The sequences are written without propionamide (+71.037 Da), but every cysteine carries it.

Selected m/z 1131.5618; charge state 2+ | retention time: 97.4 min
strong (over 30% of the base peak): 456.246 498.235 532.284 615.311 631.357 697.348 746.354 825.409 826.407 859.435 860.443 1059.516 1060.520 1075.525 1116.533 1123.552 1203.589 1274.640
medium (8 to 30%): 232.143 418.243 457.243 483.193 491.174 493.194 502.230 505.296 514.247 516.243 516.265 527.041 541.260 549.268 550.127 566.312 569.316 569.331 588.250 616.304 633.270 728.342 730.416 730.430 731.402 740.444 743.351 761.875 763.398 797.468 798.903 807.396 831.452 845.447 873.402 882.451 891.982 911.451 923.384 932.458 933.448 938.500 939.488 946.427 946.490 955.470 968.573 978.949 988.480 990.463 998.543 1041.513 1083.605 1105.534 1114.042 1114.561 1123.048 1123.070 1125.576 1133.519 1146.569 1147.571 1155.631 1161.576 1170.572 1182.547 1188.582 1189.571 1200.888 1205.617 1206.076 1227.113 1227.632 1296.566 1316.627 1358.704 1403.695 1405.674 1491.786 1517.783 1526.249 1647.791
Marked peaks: 232.143 y2 +GR; 418.243 y4 +SV; 532.284 y5 +N; 631.357 y6 +V; 730.416 y7 +V; 845.447 y8 +D; 946.490 y9 +T; 1075.525 y10 +E; 1146.569 y11 +A; 1203.589 y12 +G; 1274.640 y13 +A; 1403.695 y14 +E; 1647.791 y16 +ML; 516.243 b4; 615.311 b5 +V; 746.354 b6 +M; 859.435 b7 +L; 988.480 b8 +E; 1059.516 b9 +A; 1116.533 b10 +G; 1316.627 b12 +AE; 498.235 b4-H2O; 728.342 b6-H2O; 1041.513 b9-H2O; 1123.048 precursor-NH3²⁺; 1060.520 b9 isotope; 1123.552 precursor-NH3²⁺ isotope; 1147.571 y11 isotope
Suggested sequence: DITWVMLEAGAETDVVNSVGR
Probability: 0.99
Lower-ranked matches: -
Modified residues: none
Share of listed intensity explained: 48%
Cleavages seen: 15 of 20
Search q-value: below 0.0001
Observed mass: 2261.109 Da
Stretches of unproven order: D1-W4, S18-V19, G20-R21

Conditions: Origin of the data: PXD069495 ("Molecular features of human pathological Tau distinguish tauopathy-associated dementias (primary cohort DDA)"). The analysed material came from Homo sapiens. The sample: material: cerebral cortex; clinical group: chronic traumatic encephalopathy; extract: sarkosyl-insoluble fraction. The protease used was trypsin. Measurements were performed with timsTOF Pro as the instrument.